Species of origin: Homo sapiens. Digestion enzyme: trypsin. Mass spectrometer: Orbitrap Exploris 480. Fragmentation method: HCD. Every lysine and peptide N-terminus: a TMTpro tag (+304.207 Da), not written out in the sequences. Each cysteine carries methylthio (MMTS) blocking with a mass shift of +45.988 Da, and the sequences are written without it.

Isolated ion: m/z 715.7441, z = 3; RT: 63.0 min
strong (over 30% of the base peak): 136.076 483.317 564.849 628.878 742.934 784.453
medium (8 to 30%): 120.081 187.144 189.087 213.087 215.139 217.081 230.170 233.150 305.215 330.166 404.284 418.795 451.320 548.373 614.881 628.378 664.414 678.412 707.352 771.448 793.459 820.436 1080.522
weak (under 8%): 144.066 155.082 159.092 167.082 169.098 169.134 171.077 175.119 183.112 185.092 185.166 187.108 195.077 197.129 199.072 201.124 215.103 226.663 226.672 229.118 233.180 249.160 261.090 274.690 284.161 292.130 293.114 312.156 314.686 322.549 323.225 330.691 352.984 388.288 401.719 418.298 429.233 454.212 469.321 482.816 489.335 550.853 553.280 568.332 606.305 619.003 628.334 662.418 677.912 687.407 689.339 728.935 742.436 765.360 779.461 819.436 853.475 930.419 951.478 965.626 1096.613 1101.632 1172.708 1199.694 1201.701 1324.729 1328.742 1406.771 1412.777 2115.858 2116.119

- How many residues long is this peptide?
  13 residues long.

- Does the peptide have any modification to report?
  No modifications to list.

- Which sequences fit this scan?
  * VKEYQVETIVDTL	0.99

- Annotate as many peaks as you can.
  [(136.076, "imm Y"), (187.108, "int. VD-CO"), (189.087, "int. DT-CO"), (199.072, "int. DT-H2O"), (201.124, "int. VE-CO"), (215.103, "int. VD"), (215.139, "y2-H2O"), (217.081, "int. DT"), (229.118, "int. VE"), (233.150, "y2"), (292.130, "int. YQ"), (293.114, "int. EY"), (305.215, "cleaved tag"), (330.166, "y3-H2O"), (404.284, "b1"), (418.795, "b2++"), (429.233, "y4-H2O"), (483.317, "b3++"), (564.849, "b4++"), (628.878, "b5++"), (678.412, "b6++"), (742.934, "b7++"), (784.453, "b8-H2O++"), (793.459, "b8++"), (853.475, "int. KEYQ"), (965.626, "b3")]

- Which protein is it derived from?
  Cullin-associated NEDD8-dissociated protein 2 (CAND2, O75155), residues 79 to 91 (not unique: other genes encoding it, 1).

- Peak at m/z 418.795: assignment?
  m/z 418.795: b2++, the first 2 residues (VK), charge 2+.

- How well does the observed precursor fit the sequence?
  Using the theoretical m/z of 715.7481, one obtains an error of -5.6 ppm.

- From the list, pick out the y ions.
  y2.